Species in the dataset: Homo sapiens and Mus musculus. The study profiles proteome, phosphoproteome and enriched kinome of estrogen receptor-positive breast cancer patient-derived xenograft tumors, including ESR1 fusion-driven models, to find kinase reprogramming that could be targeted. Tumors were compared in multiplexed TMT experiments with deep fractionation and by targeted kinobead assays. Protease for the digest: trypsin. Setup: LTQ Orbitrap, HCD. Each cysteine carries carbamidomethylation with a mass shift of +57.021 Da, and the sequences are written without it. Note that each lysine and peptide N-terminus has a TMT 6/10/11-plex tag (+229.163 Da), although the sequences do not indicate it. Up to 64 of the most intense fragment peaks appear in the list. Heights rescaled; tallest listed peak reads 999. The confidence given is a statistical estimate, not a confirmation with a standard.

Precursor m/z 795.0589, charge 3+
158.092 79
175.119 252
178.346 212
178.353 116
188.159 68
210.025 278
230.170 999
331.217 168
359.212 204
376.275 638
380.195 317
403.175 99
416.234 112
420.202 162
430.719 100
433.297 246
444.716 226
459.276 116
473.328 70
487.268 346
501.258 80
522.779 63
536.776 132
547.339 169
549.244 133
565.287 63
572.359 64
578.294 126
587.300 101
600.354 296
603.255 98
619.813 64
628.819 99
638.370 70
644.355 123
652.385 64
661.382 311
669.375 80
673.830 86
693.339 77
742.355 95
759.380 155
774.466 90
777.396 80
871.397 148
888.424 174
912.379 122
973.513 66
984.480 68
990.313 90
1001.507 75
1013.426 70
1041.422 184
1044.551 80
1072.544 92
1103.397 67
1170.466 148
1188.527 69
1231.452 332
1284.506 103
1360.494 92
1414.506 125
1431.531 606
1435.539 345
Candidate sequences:
1) EREDEIATM[Oxidation]ECINNGK [high]
Modified residues: oxidation on M9 | Elemental formula: C91[13C]8H165N25[15N]2O36S2 | Theoretical neutral mass: 2382.1561 Da | Precursor mass error: -0.5 ppm | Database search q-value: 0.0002 | Observed mass: 2382.155 Da | Order taken from the database: R2-E3, M9-C11
Peak identities:
- 230.170: whole tag
- 331.217: a1
- 359.212: b1
- 376.275: y1
- 380.195: b4(2+)
- 433.297: y2
- 444.716: b5(2+)
- 501.258: b6(2+)
- 536.776: b7(2+)
- 547.339: y3
- 578.294: b8-18(2+)
- 587.300: b8(2+)
- 644.355: b3
- 661.382: y4
- 742.355: b4-17
- 759.380: b4
- 774.466: y5
- 871.397: b5-17
- 888.424: b5
- 973.513: a6
- 984.480: b6-17
- 1001.507: b6
- 1044.551: a7
- 1072.544: b7